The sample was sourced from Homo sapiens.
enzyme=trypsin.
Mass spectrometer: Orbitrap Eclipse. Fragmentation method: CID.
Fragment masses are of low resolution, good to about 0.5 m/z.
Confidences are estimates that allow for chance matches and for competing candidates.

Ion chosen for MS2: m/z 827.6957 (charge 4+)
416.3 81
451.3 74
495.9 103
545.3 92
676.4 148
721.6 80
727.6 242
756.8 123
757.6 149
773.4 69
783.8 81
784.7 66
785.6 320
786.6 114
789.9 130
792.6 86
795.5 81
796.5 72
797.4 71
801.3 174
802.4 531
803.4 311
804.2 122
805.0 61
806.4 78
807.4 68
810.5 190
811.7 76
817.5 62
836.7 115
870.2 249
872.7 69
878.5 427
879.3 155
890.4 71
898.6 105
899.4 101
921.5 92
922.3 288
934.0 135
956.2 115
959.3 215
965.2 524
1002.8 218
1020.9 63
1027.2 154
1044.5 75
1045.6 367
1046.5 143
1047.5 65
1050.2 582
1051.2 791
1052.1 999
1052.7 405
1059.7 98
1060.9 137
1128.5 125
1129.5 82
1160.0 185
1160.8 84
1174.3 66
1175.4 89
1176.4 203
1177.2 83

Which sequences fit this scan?
[+304.2071]-ELESARPQLLAPETALRPNDGAEELQR
Reliability: near certain

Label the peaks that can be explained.
m/z 416.3: y3
m/z 545.3: y4
m/z 802.4: y7
m/z 1128.5: y10
m/z 785.6: y14++
m/z 898.6: y16++
m/z 934.0: y17++
m/z 1160.0: y21++
m/z 878.5: y24+++
m/z 921.5: y25+++
m/z 676.4: b3
m/z 495.9: b6++
m/z 870.2: b13++
m/z 956.2: b15++
m/z 965.2: b24+++
m/z 1002.8: b25+++
m/z 1045.6: b26+++
m/z 806.4: a5
m/z 803.4: y7 13C
m/z 1129.5: y10 13C

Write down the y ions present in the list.
y3, y4, y7, y10, y14, y16, y17, y21, y24 and y25.

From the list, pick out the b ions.
b3, b6, b13, b15, b24, b25 and b26.

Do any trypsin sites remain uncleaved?
No missed cleavages.